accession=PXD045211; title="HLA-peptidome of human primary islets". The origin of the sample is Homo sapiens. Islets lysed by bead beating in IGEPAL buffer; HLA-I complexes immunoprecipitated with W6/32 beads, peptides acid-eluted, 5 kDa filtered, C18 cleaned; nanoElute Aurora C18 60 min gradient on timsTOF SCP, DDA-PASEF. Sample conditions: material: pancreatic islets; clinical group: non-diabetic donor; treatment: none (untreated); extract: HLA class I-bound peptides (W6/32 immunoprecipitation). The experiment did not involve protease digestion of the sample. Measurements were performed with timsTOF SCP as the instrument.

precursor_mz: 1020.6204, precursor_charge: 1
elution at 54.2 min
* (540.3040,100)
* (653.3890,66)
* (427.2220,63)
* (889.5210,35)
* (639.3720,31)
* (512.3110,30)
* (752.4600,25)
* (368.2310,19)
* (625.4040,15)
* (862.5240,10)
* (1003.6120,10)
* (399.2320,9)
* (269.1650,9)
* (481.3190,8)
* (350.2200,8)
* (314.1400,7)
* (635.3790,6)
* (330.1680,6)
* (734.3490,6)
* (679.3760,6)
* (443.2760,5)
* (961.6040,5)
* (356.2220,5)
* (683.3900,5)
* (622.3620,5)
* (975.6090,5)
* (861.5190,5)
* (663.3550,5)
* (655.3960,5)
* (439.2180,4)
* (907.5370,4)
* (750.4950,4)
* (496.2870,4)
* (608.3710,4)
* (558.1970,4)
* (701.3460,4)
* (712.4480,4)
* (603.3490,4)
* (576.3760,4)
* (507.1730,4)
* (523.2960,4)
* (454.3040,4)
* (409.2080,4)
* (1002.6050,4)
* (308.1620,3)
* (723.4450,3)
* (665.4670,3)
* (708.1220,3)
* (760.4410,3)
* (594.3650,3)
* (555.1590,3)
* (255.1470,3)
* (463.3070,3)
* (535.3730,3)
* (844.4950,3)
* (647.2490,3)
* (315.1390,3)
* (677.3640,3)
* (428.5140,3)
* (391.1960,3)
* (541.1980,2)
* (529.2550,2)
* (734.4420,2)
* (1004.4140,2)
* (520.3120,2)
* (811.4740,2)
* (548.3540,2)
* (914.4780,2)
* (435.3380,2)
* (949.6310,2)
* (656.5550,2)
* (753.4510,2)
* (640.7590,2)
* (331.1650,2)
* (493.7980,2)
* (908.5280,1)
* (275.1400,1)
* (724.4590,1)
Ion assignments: y2 +HI (269.1650), y3 +V (368.2310), y4 +I (481.3190), y6 +EL (723.4450), y8 +PS (907.5370), b4 (427.2220), b5 +L (540.3040), b6 +I (653.3890), b7 +V (752.4600), b8 +H (889.5210), y3-H2O (350.2200), y4-H2O (463.3070), b4-H2O (409.2080), b6-H2O (635.3790), b7-H2O (734.4420), a4 (399.2320), a5 (512.3110), a6 (625.4040), a7 (724.4590), a8 (861.5190), p-H2O (1002.6050), internal PSE (314.1400), internal SEL (330.1680), internal ELI (356.2220), internal PSELIV (639.3720), internal PSE iso1 (315.1390), b7 iso1 (753.4510), y8 iso1 (908.5280)
Sequence: LPSELIVHI
Assignment confidence: confident
Close rivals: none close
Modifications: none
Molecular formula: C48H81N11O13
Calculated monoisotopic mass: 1019.6015 Da
Precursor error: +11.4 ppm
Share of listed intensity explained: 73%
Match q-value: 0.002
From protein: F-box only protein 33 (FBXO33, Q7Z6M2)
Protein's organism: Homo sapiens